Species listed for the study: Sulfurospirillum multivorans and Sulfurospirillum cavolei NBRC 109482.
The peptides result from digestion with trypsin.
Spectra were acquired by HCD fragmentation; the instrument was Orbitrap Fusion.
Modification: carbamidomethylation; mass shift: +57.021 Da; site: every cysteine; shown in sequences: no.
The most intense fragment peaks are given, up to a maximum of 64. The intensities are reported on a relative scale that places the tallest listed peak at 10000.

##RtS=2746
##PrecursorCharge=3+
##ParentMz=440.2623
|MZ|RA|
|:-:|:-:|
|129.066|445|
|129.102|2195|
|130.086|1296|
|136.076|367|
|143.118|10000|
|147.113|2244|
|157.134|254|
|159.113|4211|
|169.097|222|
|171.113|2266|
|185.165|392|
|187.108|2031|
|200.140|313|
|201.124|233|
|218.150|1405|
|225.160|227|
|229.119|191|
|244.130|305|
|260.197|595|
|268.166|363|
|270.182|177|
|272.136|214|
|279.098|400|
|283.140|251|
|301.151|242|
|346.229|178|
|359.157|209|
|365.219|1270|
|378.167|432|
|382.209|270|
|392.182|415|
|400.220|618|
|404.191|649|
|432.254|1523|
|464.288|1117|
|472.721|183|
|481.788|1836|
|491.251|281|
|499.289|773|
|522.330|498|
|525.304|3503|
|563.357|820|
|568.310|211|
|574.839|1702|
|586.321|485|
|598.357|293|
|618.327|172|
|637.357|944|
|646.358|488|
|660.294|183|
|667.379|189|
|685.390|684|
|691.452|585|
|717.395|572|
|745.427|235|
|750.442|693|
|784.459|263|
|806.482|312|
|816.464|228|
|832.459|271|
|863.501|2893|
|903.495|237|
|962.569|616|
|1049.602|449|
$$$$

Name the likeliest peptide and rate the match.
1) GLVSVGDKVVFAK (0.99)

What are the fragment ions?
{"a2+": 143.118, "internal VS-CO": 159.113, "y10++": 525.304, "y8+": 863.501, "b2+": 171.113, "y1+": 147.113, "y1-H2O+": 129.102, "internal VS": 187.108, "y9++": 481.788, "y11++": 574.839, "y8++": 432.254, "y2+": 218.150, "y1-NH3+": 130.086, "y3+": 365.219, "y4+": 464.288, "y5+": 563.357, "internal VGDK": 400.220, "y9+": 962.569, "y6+": 691.452, "y10+": 1049.602, "y2-H2O+": 200.140, "y7+": 806.482, "internal DK": 244.130, "internal GDK": 301.151, "y2-NH3+": 201.124, "internal VS-H2O": 169.097, "internal SVGD": 359.157, "y6++": 346.229, "b3+": 270.182}

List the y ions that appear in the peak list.
y1, y2, y3, y4, y5, y6, y7, y8, y9, y10 and y11.

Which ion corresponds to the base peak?
That's a2+ at m/z 143.118, in other words the first 2 residues (GL), charge 1+, minus CO.

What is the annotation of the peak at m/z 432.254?
m/z 432.254 represents y8++, namely the last 8 residues (GDKVVFAK), charge 2+.